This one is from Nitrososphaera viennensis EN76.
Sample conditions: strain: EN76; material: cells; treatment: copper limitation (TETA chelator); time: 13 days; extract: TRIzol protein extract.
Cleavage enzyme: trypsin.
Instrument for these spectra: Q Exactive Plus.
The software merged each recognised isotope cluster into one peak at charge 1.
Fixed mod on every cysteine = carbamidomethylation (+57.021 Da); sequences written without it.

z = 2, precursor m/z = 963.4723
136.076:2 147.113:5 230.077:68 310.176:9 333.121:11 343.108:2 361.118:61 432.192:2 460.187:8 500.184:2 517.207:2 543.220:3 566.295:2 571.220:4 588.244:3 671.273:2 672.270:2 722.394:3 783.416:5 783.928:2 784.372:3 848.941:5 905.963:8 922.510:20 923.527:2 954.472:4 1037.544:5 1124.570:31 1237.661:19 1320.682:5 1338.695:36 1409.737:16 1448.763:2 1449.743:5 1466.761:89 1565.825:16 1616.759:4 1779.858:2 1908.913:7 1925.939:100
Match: DNMVGATLSDSLRQQYK
Conf.: very strong, 99%
Precursor mass error: -0.6 ppm | Intensity explained: 97% | Bonds covered: 14 of 16 | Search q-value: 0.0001 | From protein: Large ribosomal subunit protein uL24 (rpl24p, A0A060HGH2) | Residues: 16-32 | Species: Nitrososphaera viennensis | Measured neutral mass: 1924.930 Da
Marked peaks: 136.08 imm. Y, 147.11 y1, 230.08 b2, 310.18 y2, 333.12 a3, 343.11 b3-H2O, 361.12 b3, 432.19 a4, 460.19 b4, 500.18 b5-NH3, 517.21 b5, 566.30 y4, 571.22 b6-NH3, 588.24 b6, 672.27 b7-NH3, 722.39 y5, 783.42 y14^2+, 784.37 b8-H2O, 848.94 y15^2+, 905.96 y16^2+, 922.51 y7, 954.47 prec-H2O^2+, 1037.54 y8, 1124.57 y9, 1237.66 y10, 1320.68 y11-H2O, 1338.70 y11, 1409.74 y12, 1448.76 y13-H2O, 1449.74 y13-NH3, 1466.76 y13, 1565.83 y14, 1616.76 b15, 1925.94 prec